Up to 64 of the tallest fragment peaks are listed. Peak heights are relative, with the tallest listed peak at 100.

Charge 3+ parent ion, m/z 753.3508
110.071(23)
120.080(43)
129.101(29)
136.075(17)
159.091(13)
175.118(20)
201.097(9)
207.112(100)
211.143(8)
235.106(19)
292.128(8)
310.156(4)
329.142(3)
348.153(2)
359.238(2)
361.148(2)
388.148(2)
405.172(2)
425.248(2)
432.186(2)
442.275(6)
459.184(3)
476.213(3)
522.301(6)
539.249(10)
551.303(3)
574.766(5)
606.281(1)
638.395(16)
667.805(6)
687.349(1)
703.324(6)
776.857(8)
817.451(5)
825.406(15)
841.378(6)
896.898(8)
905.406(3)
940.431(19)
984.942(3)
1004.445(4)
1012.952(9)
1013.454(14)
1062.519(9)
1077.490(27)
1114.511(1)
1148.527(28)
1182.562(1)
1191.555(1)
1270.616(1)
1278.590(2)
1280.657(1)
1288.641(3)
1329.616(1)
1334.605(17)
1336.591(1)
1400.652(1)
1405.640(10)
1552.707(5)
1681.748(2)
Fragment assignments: 175.118 y1+; 1334.605 y12+; 667.805 y12++; 1552.707 b14+; 776.857 b14++; 1681.748 b15+; 841.378 b15++; 136.075 immonium Y
Candidate peptides:
* KGIYVM[Oxidation]ESDDTPVTESDLSR, 0.60

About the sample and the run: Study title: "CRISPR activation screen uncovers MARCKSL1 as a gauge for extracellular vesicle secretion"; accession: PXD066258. The biological source of the sample is Homo sapiens. Proteins were proteolysed with trypsin. The spectra were recorded with HCD fragmentation.